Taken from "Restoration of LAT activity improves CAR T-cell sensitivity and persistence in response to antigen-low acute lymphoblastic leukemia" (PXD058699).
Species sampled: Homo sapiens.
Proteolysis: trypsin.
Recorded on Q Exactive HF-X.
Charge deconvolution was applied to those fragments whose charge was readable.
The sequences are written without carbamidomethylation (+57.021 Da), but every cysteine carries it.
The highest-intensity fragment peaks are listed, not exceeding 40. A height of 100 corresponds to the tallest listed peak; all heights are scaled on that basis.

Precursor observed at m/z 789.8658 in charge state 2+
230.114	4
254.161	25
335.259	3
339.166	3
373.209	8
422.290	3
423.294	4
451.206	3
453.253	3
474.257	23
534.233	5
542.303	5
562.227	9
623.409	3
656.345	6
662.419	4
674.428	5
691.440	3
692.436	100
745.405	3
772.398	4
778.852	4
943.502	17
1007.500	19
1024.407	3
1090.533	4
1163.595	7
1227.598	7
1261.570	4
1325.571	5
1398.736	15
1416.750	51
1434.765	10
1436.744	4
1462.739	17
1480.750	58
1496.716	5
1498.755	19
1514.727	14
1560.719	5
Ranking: {"RPHT[+79.9663]PTPGIYM[+15.9949]GR": "more likely than not, 75%", "something unlisted": "less likely, 25%"}
Neutral mass: 1577.717 Da
Peak annotations: 254.161 b2; 474.257 b4-H3PO4; 1007.500 y9; 943.502 y9-CH4SO; 373.209 b3-H2O; 1227.598 y11-H3PO4; 1325.571 y11; 1090.533 y10-H3PO4; 1261.570 y11-CH4SO